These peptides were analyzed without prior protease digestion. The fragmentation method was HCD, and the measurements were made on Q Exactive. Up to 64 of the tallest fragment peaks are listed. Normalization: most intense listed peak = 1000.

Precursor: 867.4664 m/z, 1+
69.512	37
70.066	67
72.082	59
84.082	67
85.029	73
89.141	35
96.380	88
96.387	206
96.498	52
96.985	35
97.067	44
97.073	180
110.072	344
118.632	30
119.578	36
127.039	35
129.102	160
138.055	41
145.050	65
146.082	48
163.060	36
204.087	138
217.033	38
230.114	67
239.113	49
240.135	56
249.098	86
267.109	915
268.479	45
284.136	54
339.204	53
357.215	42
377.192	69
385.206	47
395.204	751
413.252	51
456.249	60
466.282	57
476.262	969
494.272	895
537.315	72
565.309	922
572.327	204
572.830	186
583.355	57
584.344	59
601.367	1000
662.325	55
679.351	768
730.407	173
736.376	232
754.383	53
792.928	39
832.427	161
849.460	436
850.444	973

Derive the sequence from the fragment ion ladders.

Precursor m/z = 867.4664, charge = 1+, neutral mass = 866.459 Da.

Starting from a proton (1.007), the b series reads from the N-terminus:
b2 267.109: +266.102 = a gap, perhaps E + H
b3 395.204: +128.095 = K
b4 494.272: +99.068 = V
b5 565.309: +71.037 = A
b6 679.351: +114.042 = N
b7 736.376: +57.025 = G
Gap between the last b ion and the whole peptide (MH+, less water): 113.08 = L/I

These steps get as far as [gap 266.102]KVANGL, leaving the gaps open. Any L could be I.

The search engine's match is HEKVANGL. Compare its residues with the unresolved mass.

The gap of 266.102 is HE, calculated 266.102.
Its calculated mass is 866.461 Da, and the precursor gives 866.459.

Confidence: 99%
Peak labels: 72.082 -> imm V; 84.082 -> imm K-NH3; 110.072 -> imm H; 239.113 -> a2; 267.109 -> b2; 339.204 -> int. EKV-H2O; 357.215 -> int. EKV; 395.204 -> b3; 413.252 -> int. KVAN; 456.249 -> y5-NH3; 476.262 -> b4-H2O; 494.272 -> b4; 537.315 -> a5; 565.309 -> b5; 584.344 -> y6-NH3; 601.367 -> y6; 662.325 -> b6-NH3; 679.351 -> b6; 730.407 -> y7; 736.376 -> b7; 849.460 -> precursor-H2O; 850.444 -> precursor-NH3